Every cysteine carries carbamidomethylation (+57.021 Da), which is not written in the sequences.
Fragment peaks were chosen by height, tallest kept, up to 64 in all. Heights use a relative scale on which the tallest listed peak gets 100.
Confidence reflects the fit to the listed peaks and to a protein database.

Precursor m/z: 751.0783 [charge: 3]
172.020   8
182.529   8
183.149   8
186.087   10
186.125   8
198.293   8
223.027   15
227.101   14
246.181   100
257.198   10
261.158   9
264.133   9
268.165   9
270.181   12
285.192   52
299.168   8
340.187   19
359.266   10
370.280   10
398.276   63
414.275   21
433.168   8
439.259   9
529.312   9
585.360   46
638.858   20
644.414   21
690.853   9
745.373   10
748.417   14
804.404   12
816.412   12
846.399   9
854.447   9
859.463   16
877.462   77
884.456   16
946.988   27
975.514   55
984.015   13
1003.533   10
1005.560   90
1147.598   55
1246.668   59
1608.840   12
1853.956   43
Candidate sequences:
1. KGVIFVDTDTAVKEYPEIVK (0.99)
Mods: none
Theoretical neutral mass: 2250.2148 Da
Backbone bonds with an ion: 12 of 19
Neutral mass: 2250.213 Da
Ions assigned:
246.181,y2
359.266,y3
585.360,y5
748.417,y6
877.462,y7
1005.560,y8
638.858,y11++
804.404,y14++
1853.956,y16
984.015,y17++
186.125,b2
285.192,b3
398.276,b4
644.414,b6
975.514,b9
1147.598,b11
1246.668,b12
946.988,b17++
1003.533,b18++
859.463,y7-H2O
268.165,b3-NH3
257.198,a3
370.280,a4
227.101,internal-PE
261.158,internal-IF
270.181,internal-GVI
340.187,internal-PEI

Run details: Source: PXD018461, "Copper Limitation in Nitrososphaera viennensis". The sample is from Nitrososphaera viennensis EN76. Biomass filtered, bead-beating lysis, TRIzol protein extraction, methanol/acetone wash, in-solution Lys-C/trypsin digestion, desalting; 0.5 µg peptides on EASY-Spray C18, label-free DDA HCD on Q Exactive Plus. Recorded for this sample: strain: EN76; material: cells; treatment: copper limitation (TETA chelator); time: 13 days; extract: TRIzol protein extract. Enzymatic digestion was performed using trypsin. The mass spectrometer used for acquisition was Q Exactive Plus. Fragment peaks have been charge-reduced to 1+ wherever their charge could be determined.